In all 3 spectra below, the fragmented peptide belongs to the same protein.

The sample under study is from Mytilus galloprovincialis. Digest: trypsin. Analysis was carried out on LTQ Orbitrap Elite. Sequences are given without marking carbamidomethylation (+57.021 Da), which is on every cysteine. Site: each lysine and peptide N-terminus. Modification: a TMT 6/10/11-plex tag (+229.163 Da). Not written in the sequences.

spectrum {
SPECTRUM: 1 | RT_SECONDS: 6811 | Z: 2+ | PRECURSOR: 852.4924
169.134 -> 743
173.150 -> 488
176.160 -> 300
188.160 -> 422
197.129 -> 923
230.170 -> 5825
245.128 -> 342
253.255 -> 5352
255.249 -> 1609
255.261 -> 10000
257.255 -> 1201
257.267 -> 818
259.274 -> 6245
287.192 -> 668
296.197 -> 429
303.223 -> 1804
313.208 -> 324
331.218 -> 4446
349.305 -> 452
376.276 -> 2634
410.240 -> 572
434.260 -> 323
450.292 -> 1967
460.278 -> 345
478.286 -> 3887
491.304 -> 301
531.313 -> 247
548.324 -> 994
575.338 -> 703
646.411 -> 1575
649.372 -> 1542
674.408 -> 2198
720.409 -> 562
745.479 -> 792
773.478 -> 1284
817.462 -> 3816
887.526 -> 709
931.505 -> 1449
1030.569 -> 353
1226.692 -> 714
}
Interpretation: TFPVVNPATGDK [near certain]
What each peak is:
- y1, 376.28
- y2, 491.30
- y3, 548.32
- y4, 649.37
- y5, 720.41
- y6, 817.46
- y7, 931.51
- y8, 1030.57
- y10, 1226.69
- b1, 331.22
- b2, 478.29
- b3, 575.34
- b4, 674.41
- b5, 773.48
- b6, 887.53
- b2-18, 460.28
- a1, 303.22
- a2, 450.29
- a4, 646.41
- a5, 745.48
- internal PV-28, 169.13
- internal PV, 197.13
- internal FP, 245.13
- internal PVV, 296.20
- internal PVVN, 410.24
- intact tag, 230.17

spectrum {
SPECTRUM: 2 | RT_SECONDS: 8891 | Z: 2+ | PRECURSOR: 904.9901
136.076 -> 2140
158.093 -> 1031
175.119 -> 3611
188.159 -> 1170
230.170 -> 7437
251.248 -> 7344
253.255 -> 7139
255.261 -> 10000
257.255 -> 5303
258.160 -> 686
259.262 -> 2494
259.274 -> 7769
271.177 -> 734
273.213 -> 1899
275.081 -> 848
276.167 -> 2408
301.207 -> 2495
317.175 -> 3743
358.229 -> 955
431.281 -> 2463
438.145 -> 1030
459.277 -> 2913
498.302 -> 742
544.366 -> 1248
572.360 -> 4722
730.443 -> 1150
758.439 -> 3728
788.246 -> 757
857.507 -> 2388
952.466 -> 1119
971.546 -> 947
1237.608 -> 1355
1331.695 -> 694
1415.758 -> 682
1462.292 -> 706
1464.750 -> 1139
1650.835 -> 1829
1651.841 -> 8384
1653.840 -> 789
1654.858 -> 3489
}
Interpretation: AGTIWVNCYNILR [near certain]
What each peak is:
- y1, 175.12
- y7, 952.47
- y9, 1237.61
- b1, 301.21
- b2, 358.23
- b3, 459.28
- b4, 572.36
- b5, 758.44
- b6, 857.51
- b7, 971.55
- y1-17, 158.09
- y2-17, 271.18
- y4-17, 498.30
- a1, 273.21
- a3, 431.28
- a4, 544.37
- a5, 730.44
- internal NCY, 438.15
- Imm-Y, 136.08
- intact tag, 230.17

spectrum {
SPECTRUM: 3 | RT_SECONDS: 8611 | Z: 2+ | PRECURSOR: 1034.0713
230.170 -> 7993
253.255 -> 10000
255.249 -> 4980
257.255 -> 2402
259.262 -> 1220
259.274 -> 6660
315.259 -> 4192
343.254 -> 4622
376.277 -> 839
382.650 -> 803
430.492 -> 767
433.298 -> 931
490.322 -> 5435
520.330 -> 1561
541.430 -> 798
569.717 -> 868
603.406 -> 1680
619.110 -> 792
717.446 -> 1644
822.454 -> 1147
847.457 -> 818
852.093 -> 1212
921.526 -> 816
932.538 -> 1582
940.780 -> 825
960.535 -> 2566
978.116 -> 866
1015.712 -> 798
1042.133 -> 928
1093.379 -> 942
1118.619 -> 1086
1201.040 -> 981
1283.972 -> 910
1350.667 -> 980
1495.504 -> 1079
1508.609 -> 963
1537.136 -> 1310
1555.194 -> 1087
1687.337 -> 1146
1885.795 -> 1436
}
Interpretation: LFINNEWVNSTSGK [near certain]
What each peak is:
- y1, 376.28
- y2, 433.30
- y3, 520.33
- y6, 822.45
- y7, 921.53
- b1, 343.25
- b2, 490.32
- b3, 603.41
- b4, 717.45
- b6, 960.54
- a1, 315.26
- a6, 932.54
- intact tag, 230.17

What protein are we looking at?
Omega-crystallin (MGAL_10B023521, A0A8B6GKQ4).

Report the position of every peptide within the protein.
LFINNEWVNSTSGK (17-30), TFPVVNPATGDK (31-42), AGTIWVNCYNILR (443-455).

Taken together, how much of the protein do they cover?
They account for 39 of the protein's 540 residues (7%).